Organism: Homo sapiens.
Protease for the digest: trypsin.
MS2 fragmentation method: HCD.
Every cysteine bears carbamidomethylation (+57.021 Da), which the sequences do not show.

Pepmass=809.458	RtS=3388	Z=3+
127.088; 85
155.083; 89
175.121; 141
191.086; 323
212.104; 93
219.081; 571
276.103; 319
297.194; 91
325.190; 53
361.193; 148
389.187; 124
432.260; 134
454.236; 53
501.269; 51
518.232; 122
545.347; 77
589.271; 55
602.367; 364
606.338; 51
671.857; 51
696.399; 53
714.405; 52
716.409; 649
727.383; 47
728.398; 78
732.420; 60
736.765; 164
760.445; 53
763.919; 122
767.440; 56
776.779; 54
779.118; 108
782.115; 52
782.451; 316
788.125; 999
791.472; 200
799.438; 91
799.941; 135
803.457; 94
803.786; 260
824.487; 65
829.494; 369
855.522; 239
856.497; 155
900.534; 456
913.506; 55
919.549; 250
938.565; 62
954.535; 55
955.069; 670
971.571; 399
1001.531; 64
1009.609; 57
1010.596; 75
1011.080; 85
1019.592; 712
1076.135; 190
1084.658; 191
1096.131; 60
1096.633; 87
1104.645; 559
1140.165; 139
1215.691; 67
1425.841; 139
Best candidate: M[Oxidation]AGLEAQKRPLMLAALNGLSVAR, probability 99%
Molecular formula: C104H184N32O30S2
Monoisotopic mass: 2425.3298 Da
Share of listed intensity explained: 88%
Bonds covered: 19 of 22
Taxon: Homo sapiens
Neutral mass: 2425.352 Da
Annotated peaks: 175.121 = y1 +R | 432.260 = y4 +SVA | 545.347 = y5 +L | 602.367 = y6 +G | 716.409 = y7 +N | 829.494 = y8 +L | 900.534 = y9 +A | 971.571 = y10 +A | 1084.658 = y11 +L | 1215.691 = y12 +M | 1425.841 = y14 +PL | 791.472 = y15(2+) +R | 855.522 = y16(2+) +K | 919.549 = y17(2+) +Q | 955.069 = y18(2+) +A | 1019.592 = y19(2+) +E | 1076.135 = y20(2+) +L | 1104.645 = y21(2+) +G | 736.765 = y21(3+) | 1140.165 = y22(2+) +A | 760.445 = y22(3+) | 219.081 = b2 +M[Oxidation]A | 276.103 = b3 +G | 389.187 = b4 +L | 518.232 = b5 +E | 589.271 = b6 +A | 1001.531 = b9 +QKR | 501.269 = b9(2+) | 606.338 = b11(2+) +PL | 671.857 = b12(2+) +M | 728.398 = b13(2+) +L | 763.919 = b14(2+) +A | 799.438 = b15(2+) +A | 1010.596 = y19-18(2+) | 1011.080 = y19-17(2+) | 1096.131 = y21-17(2+) | 155.083 = b2-64 | 212.104 = b3-64 | 325.190 = b4-64 | 454.236 = b5-64 | 191.086 = a2 | 361.193 = a4 | 788.125 = prec-64(3+) | 803.457 = prec-18(3+) | 803.786 = prec-17(3+) | 799.941 = b15(2+) M+1 | 1096.633 = y21-17(2+) M+1